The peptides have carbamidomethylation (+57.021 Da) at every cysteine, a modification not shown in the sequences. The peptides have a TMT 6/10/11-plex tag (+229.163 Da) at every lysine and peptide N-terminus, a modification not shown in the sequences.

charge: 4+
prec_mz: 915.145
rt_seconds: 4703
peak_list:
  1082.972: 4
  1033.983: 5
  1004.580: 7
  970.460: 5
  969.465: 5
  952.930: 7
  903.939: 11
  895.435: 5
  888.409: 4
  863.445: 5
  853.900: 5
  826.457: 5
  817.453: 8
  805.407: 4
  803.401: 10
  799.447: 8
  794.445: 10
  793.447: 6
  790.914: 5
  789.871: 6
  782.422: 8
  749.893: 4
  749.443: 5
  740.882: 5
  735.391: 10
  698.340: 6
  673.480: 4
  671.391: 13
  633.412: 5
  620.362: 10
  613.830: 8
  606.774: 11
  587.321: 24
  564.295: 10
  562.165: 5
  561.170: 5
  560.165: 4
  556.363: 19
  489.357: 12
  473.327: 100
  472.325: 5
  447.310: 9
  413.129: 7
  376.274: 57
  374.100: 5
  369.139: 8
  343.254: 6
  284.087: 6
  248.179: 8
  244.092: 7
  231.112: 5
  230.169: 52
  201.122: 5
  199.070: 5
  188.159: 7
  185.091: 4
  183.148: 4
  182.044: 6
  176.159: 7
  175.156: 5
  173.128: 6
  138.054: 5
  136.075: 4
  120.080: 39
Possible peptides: {"LEDSEVRS(+79.97)VAS(+79.97)NQSEMEFS(+79.97)SLQDM(+15.99)PK": "very low, 25%", "LEDSEVRS(+79.97)VAS(+79.97)NQS(+79.97)EMEFSSLQDM(+15.99)PK": "very low, 20%", "LEDSEVRS(+79.97)VAS(+79.97)NQSEMEFSS(+79.97)LQDM(+15.99)PK": "very low, 20%", "LEDS(+79.97)EVRSVAS(+79.97)NQSEMEFS(+79.97)SLQDM(+15.99)PK": "very low, 10%"}
The doubt is over which residue is modified.
Measured neutral mass: 3656.551 Da
Fragment ions, taking the likeliest candidate: 120.08 (imm(F)), 173.13 (int. SL-CO), 201.12 (int. SL), 230.17 (intact tag), 244.09 (int. QD), 343.25 (b1), 376.27 (y1), 473.33 (y2), 556.36 (y3-CH4SO), 564.30 (b8-H3PO4^2+), 587.32 (b3), 606.77 (y8-H2O^2+), 613.83 (b9-H3PO4^2+), 620.36 (y3), 671.39 (y4-CH4SO), 698.34 (b10^2+), 735.39 (y4), 789.87 (b12-H3PO4^2+), 799.45 (y5-CH4SO), 803.40 (b5), 853.90 (b13-H3PO4^2+), 863.45 (y5)

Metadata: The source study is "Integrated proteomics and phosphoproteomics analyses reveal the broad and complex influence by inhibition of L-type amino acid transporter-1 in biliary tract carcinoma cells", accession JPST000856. The sample was prepared from Homo sapiens. Sample conditions: strain: KKU-213; material: biliary tract cancer cells; extract: IMAC phosphopeptide enrichment. Enzyme used for proteolysis: trypsin. Source instrument: Q Exactive.